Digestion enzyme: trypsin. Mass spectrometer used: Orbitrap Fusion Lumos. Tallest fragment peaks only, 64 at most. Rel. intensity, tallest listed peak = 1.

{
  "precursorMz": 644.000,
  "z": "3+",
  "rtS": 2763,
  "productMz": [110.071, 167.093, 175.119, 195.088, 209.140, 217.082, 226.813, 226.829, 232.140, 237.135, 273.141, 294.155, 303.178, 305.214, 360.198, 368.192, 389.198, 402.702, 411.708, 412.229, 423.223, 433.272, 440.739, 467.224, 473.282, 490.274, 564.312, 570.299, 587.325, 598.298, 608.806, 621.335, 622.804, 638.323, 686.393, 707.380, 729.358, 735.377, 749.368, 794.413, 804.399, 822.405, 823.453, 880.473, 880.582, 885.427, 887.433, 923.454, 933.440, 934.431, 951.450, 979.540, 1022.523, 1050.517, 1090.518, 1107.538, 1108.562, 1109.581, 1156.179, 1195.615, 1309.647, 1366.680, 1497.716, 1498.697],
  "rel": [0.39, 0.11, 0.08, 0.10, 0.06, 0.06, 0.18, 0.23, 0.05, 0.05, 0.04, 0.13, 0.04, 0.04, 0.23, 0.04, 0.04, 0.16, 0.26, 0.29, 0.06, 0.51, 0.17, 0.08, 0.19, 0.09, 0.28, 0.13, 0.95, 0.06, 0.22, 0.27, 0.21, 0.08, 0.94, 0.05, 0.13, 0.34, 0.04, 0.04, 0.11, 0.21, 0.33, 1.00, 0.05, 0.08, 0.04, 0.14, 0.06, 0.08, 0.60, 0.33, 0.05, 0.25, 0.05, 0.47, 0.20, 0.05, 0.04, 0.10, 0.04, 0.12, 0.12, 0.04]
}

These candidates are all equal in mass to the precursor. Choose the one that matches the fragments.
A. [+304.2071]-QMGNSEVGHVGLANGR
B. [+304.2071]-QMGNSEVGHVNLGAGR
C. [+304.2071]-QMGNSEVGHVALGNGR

Option B.

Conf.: 0.99
Marked peaks:
m/z 175.119: y1
m/z 232.140: y2
m/z 303.178: y3
m/z 360.198: y4
m/z 473.282: y5
m/z 587.325: y6
m/z 686.393: y7
m/z 823.453: y8
m/z 412.229: y8^2
m/z 880.473: y9
m/z 440.739: y9^2
m/z 979.540: y10
m/z 490.274: y10^2
m/z 1195.615: y12
m/z 1309.647: y13
m/z 1366.680: y14
m/z 1497.716: y15
m/z 749.368: y15^2
m/z 433.272: b1
m/z 564.312: b2
m/z 621.335: b3
m/z 735.377: b4
m/z 822.405: b5
m/z 951.450: b6
m/z 1050.517: b7
m/z 1107.538: b8
m/z 622.804: b9^2
m/z 729.358: b11^2
m/z 570.299: y6-17
m/z 804.399: b5-18
m/z 933.440: b6-18
m/z 934.431: b6-17
m/z 1090.518: b8-17
m/z 707.380: a4
m/z 794.413: a5
m/z 923.454: a6
m/z 1022.523: a7
m/z 638.323: precursor-17^3
m/z 167.093: int. GH-28
m/z 195.088: int. GH
m/z 209.140: int. HV-28
m/z 217.082: int. SE
m/z 237.135: int. HV
m/z 294.155: int. VGH
m/z 110.071: imm(H)
m/z 305.214: whole tag